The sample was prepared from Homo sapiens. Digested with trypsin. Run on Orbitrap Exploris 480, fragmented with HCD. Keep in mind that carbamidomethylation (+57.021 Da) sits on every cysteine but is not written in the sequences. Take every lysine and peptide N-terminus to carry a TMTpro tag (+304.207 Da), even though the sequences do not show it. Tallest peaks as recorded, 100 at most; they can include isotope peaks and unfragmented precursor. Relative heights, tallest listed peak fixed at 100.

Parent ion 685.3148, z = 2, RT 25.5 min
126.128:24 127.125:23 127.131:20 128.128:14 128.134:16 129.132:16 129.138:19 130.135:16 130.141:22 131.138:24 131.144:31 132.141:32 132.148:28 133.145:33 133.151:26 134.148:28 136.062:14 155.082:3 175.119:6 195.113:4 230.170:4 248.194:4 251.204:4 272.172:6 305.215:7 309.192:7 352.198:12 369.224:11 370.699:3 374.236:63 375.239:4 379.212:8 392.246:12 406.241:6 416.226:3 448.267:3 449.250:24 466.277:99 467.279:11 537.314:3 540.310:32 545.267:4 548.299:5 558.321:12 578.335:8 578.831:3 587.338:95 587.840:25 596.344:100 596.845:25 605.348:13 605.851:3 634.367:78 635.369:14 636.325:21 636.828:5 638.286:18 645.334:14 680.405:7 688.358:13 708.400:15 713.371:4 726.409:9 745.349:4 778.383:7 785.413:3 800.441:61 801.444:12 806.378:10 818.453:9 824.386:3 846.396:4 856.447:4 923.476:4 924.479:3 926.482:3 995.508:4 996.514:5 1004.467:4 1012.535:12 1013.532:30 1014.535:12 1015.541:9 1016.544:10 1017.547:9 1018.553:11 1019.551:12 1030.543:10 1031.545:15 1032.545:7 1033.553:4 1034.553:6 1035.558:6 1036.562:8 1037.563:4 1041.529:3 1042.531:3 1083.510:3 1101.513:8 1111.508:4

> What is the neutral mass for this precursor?
Neutral mass = 2 × (m/z − 1.00728) = 1368.615 Da.

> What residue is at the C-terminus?
That is arginine (R).

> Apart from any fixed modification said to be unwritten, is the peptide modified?
Yes. The peptide carries the following: phosphorylation on S1 and phosphorylation on S3.

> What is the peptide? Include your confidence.
#1 S(ph)PS(ph)PAPPPR: almost certain, 99%

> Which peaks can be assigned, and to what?
175.119,y(1)
272.172,y(2)
369.224,y(3)
466.277,y(4)
537.314,y(5)
634.367,y(6)
352.198,y(3)-NH3
448.267,y(4)-H2O
449.250,y(4)-NH3
800.441,y(8)-H3PO4
638.286,b(3)-H3PO4
806.378,b(5)-H3PO4
636.325,parent-H3PO4^2+
305.215,tag ion
126.128,tag reporter
127.125,tag reporter
127.131,tag reporter
128.128,tag reporter
128.134,tag reporter
129.132,tag reporter
129.138,tag reporter
130.135,tag reporter
130.141,tag reporter
131.138,tag reporter
131.144,tag reporter
132.141,tag reporter
132.148,tag reporter
133.145,tag reporter
133.151,tag reporter
134.148,tag reporter
467.279,y(4) 13C
635.369,y(6) 13C
636.828,parent-H3PO4^2+ 13C
801.444,y(8)-H3PO4 13C

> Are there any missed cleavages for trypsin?
No.

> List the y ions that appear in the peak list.
y1, y2, y3, y4, y5 and y6.

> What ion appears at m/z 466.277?
The ion observed at m/z 466.277 is y(4). It represents the last 4 residues (PPPR), charge 1+.